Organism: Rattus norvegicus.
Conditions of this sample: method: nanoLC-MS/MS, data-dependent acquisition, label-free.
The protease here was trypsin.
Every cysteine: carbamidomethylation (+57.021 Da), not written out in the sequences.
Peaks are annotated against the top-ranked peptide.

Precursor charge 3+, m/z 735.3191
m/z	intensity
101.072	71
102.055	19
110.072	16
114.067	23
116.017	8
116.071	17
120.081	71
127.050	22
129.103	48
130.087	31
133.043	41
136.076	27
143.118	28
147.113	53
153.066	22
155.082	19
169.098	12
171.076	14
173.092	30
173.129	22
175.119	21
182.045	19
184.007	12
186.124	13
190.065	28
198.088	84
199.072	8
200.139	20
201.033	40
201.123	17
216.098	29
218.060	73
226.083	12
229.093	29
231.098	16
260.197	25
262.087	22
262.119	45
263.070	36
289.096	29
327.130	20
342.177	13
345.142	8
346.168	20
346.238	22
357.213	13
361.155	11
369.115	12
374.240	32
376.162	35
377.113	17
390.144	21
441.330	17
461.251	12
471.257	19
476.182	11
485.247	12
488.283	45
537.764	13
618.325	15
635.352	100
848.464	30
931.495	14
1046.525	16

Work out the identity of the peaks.
102.055 imm E
120.081 imm F
129.103 y1-H2O
130.087 y1-NH3
133.043 imm C(cam)
147.113 y1
190.065 a2
218.060 b2
260.197 y2
289.096 b3
327.130 TEN-H2O internal
342.177 NNI internal
345.142 TEN internal
357.213 y3-NH3
361.155 CSL internal
374.240 y3
376.162 FNN internal
377.113 DM[Oxidation]N internal
390.144 b4
471.257 y4-NH3
476.182 CSLD internal
488.283 y4
618.325 y5-NH3
635.352 y5
848.464 y7
931.495 y8-CH4SO
1046.525 y9-CH4SO

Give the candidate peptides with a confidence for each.
GCATENTCSLDM[Oxidation]NVFNNIK (prob. 99%)

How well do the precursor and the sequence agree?
Computed m/z 735.3187, giving +0.5 ppm error.

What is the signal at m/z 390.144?
m/z 390.144 is labelled b4, which refers to the first 4 residues (GCAT), charge 1+.

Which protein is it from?
LY6/PLAUR domain containing 8 like 2 (Lypd8l2, D3ZFP5), residues 170 to 188.

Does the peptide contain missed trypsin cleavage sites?
None.